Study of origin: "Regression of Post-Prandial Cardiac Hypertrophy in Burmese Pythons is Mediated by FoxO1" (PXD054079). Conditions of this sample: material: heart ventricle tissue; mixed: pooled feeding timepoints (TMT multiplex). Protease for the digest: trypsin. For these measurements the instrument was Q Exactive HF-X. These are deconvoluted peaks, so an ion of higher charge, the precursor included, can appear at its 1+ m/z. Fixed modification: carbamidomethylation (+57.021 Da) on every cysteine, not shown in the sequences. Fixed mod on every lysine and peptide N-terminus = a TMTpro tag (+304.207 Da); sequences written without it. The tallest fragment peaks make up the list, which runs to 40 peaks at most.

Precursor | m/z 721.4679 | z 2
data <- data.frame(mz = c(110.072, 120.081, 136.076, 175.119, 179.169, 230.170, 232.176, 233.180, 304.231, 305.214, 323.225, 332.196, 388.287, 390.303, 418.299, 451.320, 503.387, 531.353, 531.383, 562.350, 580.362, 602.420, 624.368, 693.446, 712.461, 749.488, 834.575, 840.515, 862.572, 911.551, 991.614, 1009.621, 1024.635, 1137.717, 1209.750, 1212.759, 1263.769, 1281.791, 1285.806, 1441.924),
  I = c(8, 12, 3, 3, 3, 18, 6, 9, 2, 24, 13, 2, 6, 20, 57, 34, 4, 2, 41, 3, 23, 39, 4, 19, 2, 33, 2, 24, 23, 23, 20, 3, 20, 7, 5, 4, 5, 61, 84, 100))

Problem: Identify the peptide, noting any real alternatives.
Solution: LLAFLEK - 0.99

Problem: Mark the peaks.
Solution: 1441.92: prec+; 418.30: b1+; 531.38: b2+; 602.42: b3+; 451.32: y1+; 749.49: b4+; 840.52: y4+; 305.21: tag ion; 862.57: b5+; 911.55: y5+; 580.36: y2+; 390.30: a1+; 991.61: b6+; 1024.64: y6+; 693.45: y3+; 120.08: F immonium; 503.39: a2+; 562.35: y2-H2O+; 834.58: a5+; 332.20: internal-LAF; 712.46: prec-H2O++

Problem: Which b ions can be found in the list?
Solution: b1, b2, b3, b4, b5 and b6.

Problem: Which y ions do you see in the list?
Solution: y1, y2, y3, y4, y5 and y6.

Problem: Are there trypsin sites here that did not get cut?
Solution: Count: 0.

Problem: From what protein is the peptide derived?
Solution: Tropomodulin-3 (LOC103054470, A0A9F5N1J2), residues 69 to 75.